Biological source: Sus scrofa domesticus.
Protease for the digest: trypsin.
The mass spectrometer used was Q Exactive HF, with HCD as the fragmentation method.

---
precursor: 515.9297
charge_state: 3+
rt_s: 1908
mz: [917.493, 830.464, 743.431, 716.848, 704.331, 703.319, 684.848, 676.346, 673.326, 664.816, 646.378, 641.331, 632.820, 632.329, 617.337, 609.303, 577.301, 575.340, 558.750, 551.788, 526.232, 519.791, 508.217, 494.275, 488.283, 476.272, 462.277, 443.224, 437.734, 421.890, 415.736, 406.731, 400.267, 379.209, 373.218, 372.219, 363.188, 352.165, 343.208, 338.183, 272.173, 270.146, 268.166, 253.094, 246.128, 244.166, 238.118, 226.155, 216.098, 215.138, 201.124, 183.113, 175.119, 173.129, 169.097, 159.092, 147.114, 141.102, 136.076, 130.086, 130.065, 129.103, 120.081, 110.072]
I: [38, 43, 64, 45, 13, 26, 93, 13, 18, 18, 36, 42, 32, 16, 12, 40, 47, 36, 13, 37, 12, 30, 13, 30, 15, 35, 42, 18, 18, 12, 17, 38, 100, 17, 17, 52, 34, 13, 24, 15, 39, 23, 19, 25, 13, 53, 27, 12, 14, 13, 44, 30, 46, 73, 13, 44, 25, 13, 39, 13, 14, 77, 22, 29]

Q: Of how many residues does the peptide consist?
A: 13 amino acid residues.

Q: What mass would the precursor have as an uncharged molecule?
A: It comes to 1544.767 Da, via (m/z − 1.00728) × 3.

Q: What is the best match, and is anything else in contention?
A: LSQDDLEM(+15.99)VRPAR (0.99)

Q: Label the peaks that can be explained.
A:
mz,ion
173.13,a2
175.12,y1
183.11,b2-H2O
201.12,b2
343.21,y3
437.73,y7++
462.28,y8-CH4SO++
494.28,y8++
519.79,y9-CH4SO++
551.79,y9++
577.30,y10-CH4SO++
609.30,y10++
641.33,y11-CH4SO++
664.82,y11-NH3++
673.33,y11++
684.85,y12-CH4SO++
716.85,y12++